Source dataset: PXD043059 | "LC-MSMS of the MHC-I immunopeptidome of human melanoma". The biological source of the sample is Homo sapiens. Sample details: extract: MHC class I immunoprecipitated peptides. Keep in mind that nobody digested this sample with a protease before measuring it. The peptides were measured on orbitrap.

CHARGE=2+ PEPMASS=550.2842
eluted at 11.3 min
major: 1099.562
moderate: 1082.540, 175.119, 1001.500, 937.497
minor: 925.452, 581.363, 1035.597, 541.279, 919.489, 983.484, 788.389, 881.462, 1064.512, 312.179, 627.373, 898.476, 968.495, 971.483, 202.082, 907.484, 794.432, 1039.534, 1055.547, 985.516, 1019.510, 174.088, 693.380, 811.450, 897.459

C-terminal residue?
Arginine, written R.

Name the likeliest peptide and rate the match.
NSSTEIRHR
Conf.: 0.99

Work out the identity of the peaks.
174.088 = a2 | 175.119 = y1 | 202.082 = b2 | 312.179 = y2 | 541.279 = p-H2O++ | 581.363 = y4 | 693.380 = y5-NH3 | 788.389 = b7 | 794.432 = y6-NH3 | 811.450 = y6 | 881.462 = y7-NH3 | 897.459 = a8 | 898.476 = y7 | 925.452 = b8 | 968.495 = y8-NH3 | 985.516 = y8 | 1099.562 = p

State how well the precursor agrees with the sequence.
Error in ppm: +0.8 (calculated m/z 550.2838).